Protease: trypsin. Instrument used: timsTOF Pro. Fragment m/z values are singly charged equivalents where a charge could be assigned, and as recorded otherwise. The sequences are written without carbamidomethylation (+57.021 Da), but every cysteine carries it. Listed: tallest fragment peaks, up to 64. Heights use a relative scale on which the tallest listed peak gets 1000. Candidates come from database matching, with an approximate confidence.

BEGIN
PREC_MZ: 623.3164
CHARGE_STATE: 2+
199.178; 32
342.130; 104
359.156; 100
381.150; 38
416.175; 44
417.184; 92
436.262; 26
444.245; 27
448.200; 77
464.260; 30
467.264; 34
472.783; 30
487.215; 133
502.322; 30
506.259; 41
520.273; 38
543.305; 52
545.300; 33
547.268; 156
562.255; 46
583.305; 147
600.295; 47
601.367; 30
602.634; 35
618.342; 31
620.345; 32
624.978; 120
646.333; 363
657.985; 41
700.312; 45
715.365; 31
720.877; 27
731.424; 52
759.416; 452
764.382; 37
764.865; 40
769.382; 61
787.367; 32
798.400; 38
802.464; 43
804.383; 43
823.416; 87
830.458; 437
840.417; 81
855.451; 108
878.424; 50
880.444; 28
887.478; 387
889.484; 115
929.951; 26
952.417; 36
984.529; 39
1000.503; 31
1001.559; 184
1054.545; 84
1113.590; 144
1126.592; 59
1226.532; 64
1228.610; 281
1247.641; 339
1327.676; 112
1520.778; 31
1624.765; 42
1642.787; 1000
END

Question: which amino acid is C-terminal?
D, that is, aspartate.

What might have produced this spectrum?
1. YFHVVIAGPQD: almost certain, 99%

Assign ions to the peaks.
- 342.130: y3-NH3
- 359.156: y3
- 416.175: y4
- 444.245: b8 2+
- 448.200: b3
- 487.215: y5
- 547.268: b4
- 600.295: y6
- 618.342: a5
- 646.333: b5
- 731.424: a6
- 759.416: b6
- 802.464: a7
- 830.458: b7
- 887.478: b8
- 984.529: b9

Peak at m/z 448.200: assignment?
m/z 448.200 = b3; the first 3 residues (YFH), charge 1+.

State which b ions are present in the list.
b3, b4, b5, b6, b7, b8 and b9.

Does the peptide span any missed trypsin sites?
Missed sites: 0.

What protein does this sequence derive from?
Ubiquitin-conjugating enzyme E2 N (Ube2n, P61089), residues 34 to 44.